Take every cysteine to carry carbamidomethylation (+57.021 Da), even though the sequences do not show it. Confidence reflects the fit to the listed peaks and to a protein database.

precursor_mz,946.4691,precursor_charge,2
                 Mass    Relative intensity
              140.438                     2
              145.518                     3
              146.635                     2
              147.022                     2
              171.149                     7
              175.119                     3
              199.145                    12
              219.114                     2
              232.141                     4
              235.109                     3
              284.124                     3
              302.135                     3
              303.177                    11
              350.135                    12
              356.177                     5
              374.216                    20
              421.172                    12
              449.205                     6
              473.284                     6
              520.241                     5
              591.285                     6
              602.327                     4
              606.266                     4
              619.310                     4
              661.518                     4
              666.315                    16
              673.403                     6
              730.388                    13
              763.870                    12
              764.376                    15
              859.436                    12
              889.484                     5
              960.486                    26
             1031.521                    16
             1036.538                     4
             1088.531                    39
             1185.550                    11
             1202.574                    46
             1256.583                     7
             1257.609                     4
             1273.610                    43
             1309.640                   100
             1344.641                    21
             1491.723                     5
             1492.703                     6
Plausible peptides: {"VVSDFAANGATEQEVAAGR": 0.90}
Modifications: none | Elemental formula: C79H126N24O30 | Calculated monoisotopic mass: 1890.9072 Da | Intensity explained: 63% | Bonds covered: 16 of 18 | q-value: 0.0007 | Protein match: Peptidase, M16 family (Bd1078, Q6MNZ4) | Residues: 368-386 | Organism: Bdellovibrio bacteriovorus | Precursor neutral mass: 1890.924 Da
Matched peaks: y1 175.119; y2 232.141; y3 303.177; y4 374.216; y5 473.284; y6 602.327; y7 730.388; y8 859.436; y9 960.486; y10 1031.521; y11 1088.531; y12 1202.574; y13 1273.610; y14 1344.641; y15 1491.723; b2 199.145; b6 619.310; y12-NH3 1185.550; y13-NH3 1256.583; a2 171.149; internal-FA 219.114; internal-VSD-H2O 284.124; internal-VSD 302.135; internal-SDF 350.135; internal-SDFA 421.172; internal-VSDF 449.205

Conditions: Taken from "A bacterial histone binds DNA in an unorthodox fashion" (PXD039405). Conditions of this sample: organism: Bdellovibrio bacteriovorus; material: cells; extract: whole cell extract; method: Q Exactive, HCD, 120 min gradient. enzyme=trypsin. Fragmented by HCD.